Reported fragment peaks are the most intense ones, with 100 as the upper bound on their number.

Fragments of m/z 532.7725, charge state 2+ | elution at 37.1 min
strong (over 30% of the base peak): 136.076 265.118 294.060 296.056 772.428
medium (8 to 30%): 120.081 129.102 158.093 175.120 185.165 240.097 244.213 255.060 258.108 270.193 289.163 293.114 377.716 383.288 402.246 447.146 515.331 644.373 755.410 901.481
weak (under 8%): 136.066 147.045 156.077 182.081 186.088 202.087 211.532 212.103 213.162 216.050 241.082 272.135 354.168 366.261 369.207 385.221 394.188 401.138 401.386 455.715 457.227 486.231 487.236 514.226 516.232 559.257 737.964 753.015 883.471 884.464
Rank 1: YEQEIINR
Estimated probability: 99%
Mods: none
Formula: C46H73N13O16
Monoisotopic mass: 1063.5298 Da
Mass error: +0.6 ppm
Matched intensity: 56%
Cleavages seen: 7 of 7
Neutral mass: 1063.530 Da
Order not shown by the fragments: none
Peak labels: 136.08 -> imm. Y | 158.09 -> y1-17 | 175.12 -> y1 | 240.10 -> internal EQ-18 | 258.11 -> internal EQ | 265.12 -> a2 | 272.14 -> y2-17 | 289.16 -> y2 | 293.11 -> b2 | 377.72 -> y6-18(2+) | 385.22 -> y3-17 | 402.25 -> y3 | 515.33 -> y4 | 644.37 -> y5 | 755.41 -> y6-17 | 772.43 -> y6 | 883.47 -> y7-18 | 901.48 -> y7

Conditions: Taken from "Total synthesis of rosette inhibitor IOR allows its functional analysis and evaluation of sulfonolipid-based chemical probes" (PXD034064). Photoaffinity probe (7.5 µM) labelling with UV crosslinking, then click chemistry to biotin-TAMRA. Streptavidin enrichment with on-bead trypsin/Lys-C digestion, or in-gel digestion. Nano-LC on a 50 cm C18 column, DDA on Q Exactive Plus/HF. The digesting enzyme was trypsin.